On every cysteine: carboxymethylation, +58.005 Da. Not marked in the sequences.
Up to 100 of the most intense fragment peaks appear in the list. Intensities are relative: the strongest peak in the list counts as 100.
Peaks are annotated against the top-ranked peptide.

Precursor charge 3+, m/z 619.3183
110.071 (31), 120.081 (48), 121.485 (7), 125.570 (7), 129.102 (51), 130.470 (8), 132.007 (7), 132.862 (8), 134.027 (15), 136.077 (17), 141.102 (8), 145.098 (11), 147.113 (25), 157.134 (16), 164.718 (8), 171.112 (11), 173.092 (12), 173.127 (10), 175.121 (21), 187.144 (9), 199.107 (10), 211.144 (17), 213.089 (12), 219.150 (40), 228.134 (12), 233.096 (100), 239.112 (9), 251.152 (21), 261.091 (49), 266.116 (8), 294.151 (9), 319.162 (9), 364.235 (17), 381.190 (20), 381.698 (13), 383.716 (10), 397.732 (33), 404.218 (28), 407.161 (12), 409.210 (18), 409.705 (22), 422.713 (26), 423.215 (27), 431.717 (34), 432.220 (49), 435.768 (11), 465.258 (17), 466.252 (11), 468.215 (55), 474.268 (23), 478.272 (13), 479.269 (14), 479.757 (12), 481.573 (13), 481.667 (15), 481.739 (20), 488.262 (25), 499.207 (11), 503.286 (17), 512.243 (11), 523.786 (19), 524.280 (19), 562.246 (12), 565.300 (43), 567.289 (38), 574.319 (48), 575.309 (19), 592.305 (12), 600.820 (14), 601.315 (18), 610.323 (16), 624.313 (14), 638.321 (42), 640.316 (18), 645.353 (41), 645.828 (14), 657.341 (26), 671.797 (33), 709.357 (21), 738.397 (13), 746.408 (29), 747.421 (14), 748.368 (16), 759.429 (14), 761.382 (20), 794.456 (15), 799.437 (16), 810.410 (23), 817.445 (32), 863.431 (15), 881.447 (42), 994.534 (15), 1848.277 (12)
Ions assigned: 110.07 [Imm-H], 129.10 [y1-H2O], 134.03 [a1], 147.11 [y1], 233.10 [a2], 261.09 [b2], 294.15 [y2], 364.24 [internal IHI], 381.19 [b6 2+], 404.22 [y4-CH4SO], 422.71 [b7-H2O 2+], 423.22 [b7-H2O 2+ iso1], 431.72 [b7 2+], 432.22 [y9-H2O 2+], 468.22 [y4], 488.26 [b8 2+], 503.29 [y5-CH4SO], 523.79 [b9 2+], 565.30 [b10-H2O 2+], 567.29 [y5], 600.82 [b11-H2O 2+], 624.31 [b5], 638.32 [y6], 645.35 [b12 2+], 709.36 [y7], 738.40 [b14 2+], 746.41 [y8-CH4SO], 761.38 [b6], 810.41 [y8], 817.45 [y9-CH4SO], 863.43 [y9-H2O], 881.45 [y9], 994.53 [y10]
Leading candidate: CVIHIHTLATAAVSSM[+15.9949]K
Probability: 99%
Modifications: oxidation on M16
Monoisotopic mass: 1854.9332 Da
Precursor error: -0.1 ppm
Share of listed intensity explained: 51%
Cleavages seen: 13 of 16
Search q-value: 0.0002
Species: Homo sapiens
Neutral mass: 1854.933 Da

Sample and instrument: The sample analysed here came from Homo sapiens. The sample: material: immortalized podocytes, streptavidin pulldown; treatment: BioID bait Rac1; genotype: wild type. The proteins underwent trypsin digestion. The spectra were recorded on Orbitrap Fusion.